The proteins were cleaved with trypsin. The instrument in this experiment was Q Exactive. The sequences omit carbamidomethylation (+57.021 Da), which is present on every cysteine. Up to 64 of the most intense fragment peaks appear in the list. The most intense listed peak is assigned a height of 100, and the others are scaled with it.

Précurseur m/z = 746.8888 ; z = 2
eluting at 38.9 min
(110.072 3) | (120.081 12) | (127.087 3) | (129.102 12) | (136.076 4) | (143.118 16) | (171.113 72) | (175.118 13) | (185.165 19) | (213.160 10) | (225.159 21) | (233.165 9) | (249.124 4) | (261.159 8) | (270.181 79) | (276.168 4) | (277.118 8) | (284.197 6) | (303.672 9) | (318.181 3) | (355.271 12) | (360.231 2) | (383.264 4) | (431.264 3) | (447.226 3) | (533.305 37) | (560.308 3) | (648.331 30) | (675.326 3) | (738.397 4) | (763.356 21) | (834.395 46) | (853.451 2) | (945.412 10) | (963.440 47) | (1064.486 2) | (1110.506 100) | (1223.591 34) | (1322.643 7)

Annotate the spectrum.
y10 1110.506
b3 270.181
b2 171.113
y9 963.440
y8 834.395
y5 533.305
y11 1223.591
y6 648.331
y7 763.356
int. VI-CO 185.165
a2 143.118
y1 175.118
immonium F 120.081
a4 355.271
int. VI 213.160
int. IF-CO 233.165
int. FE 277.118
int. IF 261.159
y12 1322.643
int. AVI 284.197
y2 276.168
b4 383.264
int. FE-CO 249.124
int. AVIF 431.264

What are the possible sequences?
VAVIFEADDGTVTR, 99%

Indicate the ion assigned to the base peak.
The annotation at m/z 1110.506 is y10, which stands for the last 10 residues (FEADDGTVTR), charge 1+.